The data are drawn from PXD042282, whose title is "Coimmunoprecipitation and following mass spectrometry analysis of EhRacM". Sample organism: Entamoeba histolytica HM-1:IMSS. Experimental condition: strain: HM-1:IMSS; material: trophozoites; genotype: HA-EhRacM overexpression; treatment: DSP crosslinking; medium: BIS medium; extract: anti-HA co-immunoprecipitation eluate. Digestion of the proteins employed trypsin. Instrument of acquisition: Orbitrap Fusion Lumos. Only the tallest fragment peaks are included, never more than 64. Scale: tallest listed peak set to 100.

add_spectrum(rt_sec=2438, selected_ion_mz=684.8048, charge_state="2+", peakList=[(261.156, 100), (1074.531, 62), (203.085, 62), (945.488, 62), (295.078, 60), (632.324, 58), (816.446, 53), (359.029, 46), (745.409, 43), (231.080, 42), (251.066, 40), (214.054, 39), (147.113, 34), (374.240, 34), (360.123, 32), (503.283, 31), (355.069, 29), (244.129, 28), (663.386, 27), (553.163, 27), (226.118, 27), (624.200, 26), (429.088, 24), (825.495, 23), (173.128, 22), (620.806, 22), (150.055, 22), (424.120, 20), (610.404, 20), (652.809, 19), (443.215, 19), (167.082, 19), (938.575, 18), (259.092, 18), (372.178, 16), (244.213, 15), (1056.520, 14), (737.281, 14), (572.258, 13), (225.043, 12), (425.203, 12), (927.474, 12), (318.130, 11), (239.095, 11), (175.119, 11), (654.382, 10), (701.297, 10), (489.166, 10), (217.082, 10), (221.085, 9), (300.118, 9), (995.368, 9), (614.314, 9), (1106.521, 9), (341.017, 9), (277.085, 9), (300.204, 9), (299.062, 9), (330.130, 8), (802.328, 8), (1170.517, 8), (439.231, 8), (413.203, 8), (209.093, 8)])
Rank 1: M[Oxidation]M[Oxidation]EEAIEEINK (almost certain)
Modified residues: oxidation on M1 and oxidation on M2
Molecular formula: C55H93N13O23S2
Monoisotopic mass: 1367.5949 Da
Precursor mass error: +0.1 ppm
Intensity explained: 58%
Cleavages seen: 9 of 10
Protein: Rho guanine nucleotide exchange factor, putative (EHI_005910, C4M2M6)
Residues: 824-834
Species: Entamoeba histolytica
Residues the ladder does not order: none
Identified fragments:
y1	147.113
y2	261.156
y3	374.240
y4	503.283
y5	632.324
y6	745.409
y7	816.446
y8	945.488
y9	1074.531
b2	295.078
b3	424.120
b4	553.163
b5	624.200
b6	737.281
b8	995.368
y2-17	244.129
y5-18	614.314
y8-18	927.474
y9-18	1056.520
b2-64	231.080
b3-64	360.123
b4-64	489.166
b7-64	802.328
precursor-64^2	652.809
int. EE	259.092
int. M[Oxidation]E	277.085
int. EEA	330.130
int. IEE	372.178
int. EEAI	443.215